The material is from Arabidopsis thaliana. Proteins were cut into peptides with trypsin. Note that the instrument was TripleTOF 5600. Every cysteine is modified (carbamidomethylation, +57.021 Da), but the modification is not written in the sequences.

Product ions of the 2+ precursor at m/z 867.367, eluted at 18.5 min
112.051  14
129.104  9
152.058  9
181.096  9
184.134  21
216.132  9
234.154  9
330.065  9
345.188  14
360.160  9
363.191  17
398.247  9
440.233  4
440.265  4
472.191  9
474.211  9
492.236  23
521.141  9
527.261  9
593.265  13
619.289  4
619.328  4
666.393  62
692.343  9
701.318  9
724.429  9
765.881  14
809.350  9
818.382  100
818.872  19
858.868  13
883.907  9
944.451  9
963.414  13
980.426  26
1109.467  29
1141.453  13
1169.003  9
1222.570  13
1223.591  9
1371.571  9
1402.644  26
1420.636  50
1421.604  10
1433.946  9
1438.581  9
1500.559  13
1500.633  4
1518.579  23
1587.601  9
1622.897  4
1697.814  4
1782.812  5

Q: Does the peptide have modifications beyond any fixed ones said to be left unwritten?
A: Yes; phosphorylation on S3.

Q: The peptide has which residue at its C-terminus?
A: K, that is, lysine.

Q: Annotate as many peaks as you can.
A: b_2 216.13; y_3 363.19; y_4-H2O 474.21; y_4 492.24; y_5 593.27; y_6 692.34; parent-H3PO4++ 818.38; parent-NH3++ 858.87; y_8-NH3 963.41; y_8 980.43; y_9 1109.47; b_9 1141.45; y_10 1222.57; b_11 1371.57; y_12-H3PO4 1420.64; b_12 1500.56; y_12 1518.58; b_13 1587.60

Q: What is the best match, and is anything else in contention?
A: SKS(+79.97)ELEQCVTEESK (very likely) / S(+79.97)KSELEQCVTEESK (long shot)
Positional isomers that this scan does not fully resolve.

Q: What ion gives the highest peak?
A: Ion: parent-H3PO4++. m/z: 818.382. Corresponds to the whole peptide after loss of phosphoric acid.

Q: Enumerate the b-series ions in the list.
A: b2, b9, b11, b12 and b13.

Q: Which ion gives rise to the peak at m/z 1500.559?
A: The peak at m/z 1500.559 is assigned to b_12, which represents the first 12 residues (SKSELEQCVTEE), charge 1+.

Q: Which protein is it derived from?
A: WEB family protein At5g55860 (At5g55860, Q9LVQ4), residues 367 to 380.